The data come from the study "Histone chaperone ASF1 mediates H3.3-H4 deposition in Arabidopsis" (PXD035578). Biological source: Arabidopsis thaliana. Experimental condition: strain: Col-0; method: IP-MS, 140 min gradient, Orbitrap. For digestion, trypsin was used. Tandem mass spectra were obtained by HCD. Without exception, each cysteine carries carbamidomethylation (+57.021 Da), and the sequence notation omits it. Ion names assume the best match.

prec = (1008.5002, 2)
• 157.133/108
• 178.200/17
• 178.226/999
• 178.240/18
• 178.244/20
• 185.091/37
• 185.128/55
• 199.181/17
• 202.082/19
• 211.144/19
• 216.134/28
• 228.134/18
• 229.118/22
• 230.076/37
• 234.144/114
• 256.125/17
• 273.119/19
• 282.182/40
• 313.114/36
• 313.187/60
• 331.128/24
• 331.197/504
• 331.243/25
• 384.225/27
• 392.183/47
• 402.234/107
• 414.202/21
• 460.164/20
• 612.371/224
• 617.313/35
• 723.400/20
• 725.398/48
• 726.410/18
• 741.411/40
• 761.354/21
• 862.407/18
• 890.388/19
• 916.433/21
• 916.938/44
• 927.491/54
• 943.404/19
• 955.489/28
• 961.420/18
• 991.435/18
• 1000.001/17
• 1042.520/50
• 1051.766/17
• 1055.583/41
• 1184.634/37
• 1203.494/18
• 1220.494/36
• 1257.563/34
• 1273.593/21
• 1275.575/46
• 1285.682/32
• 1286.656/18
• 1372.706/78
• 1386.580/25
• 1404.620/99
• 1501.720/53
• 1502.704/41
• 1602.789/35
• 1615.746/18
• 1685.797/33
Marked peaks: 234.144 (y2+ +SK); 331.197 (y3+ +P); 402.234 (y4+ +A); 612.371 (y6+ +PL); 741.411 (y7+ +E); 927.491 (y8+ +W); 1055.583 (y9+ +K); 1184.634 (y10+ +E); 1285.682 (y11+ +T); 1372.706 (y12+ +S); 1602.789 (y14+ +TE); 916.433 (y16++ +ND); 185.128 (b2+ +AI); 414.202 (b4+ +ND); 961.420 (b9+); 1275.575 (b11+ +KW); 1404.620 (b12+ +E); 1685.797 (b15+ +PLA); 216.134 (y2-H2O+); 313.187 (y3-H2O+); 384.225 (y4-H2O+); 723.400 (y7-H2O+); 943.404 (b9-H2O+); 1257.563 (b11-H2O+); 157.133 (a2+); 185.091 (int(PS)); 202.082 (int(ND-CO)); 211.144 (int(PL)); 228.134 (int(IN)); 230.076 (int(ND)); 282.182 (int(PLA)); 460.164 (int(NDTE)); 916.938 (y16++ 13C)
Peptide: AINDTESTEKWEPLAPSK, very high, 99%
Formula: C88H138N22O32
Calculated monoisotopic mass: 2014.9848 Da
Cleavages seen: 12 of 17
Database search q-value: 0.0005
Observed mass: 2014.986 Da
Stretches of unproven order: A1-I2, N3-D4, T5-E6, P13-L14, S17-K18